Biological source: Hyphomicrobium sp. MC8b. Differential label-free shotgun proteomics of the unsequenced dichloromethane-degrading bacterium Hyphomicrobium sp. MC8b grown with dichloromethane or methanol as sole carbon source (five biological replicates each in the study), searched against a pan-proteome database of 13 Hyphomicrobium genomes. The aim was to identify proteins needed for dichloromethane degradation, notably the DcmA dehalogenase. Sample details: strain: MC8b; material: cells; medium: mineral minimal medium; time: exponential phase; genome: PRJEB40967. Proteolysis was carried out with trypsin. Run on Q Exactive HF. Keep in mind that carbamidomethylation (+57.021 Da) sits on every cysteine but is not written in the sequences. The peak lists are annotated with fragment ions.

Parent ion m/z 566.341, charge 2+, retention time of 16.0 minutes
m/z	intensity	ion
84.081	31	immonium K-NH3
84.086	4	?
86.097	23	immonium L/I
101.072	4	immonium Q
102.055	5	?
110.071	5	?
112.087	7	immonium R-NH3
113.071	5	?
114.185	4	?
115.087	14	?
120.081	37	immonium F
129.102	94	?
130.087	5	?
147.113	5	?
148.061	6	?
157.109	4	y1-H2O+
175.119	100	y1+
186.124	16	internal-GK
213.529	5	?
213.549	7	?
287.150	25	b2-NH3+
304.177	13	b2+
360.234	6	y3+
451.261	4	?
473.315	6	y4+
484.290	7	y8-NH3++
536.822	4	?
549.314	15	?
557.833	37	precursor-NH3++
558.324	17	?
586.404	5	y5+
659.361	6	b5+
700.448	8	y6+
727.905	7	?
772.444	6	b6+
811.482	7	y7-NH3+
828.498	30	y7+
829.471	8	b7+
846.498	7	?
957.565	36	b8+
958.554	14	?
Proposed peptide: FRQNLLGKR (99%)
Modifications: none
Chemical formula: C50H86N18O12
Calculated monoisotopic mass: 1130.6673 Da
Bond coverage: 7 of 8
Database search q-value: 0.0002
Neutral mass: 1130.667 Da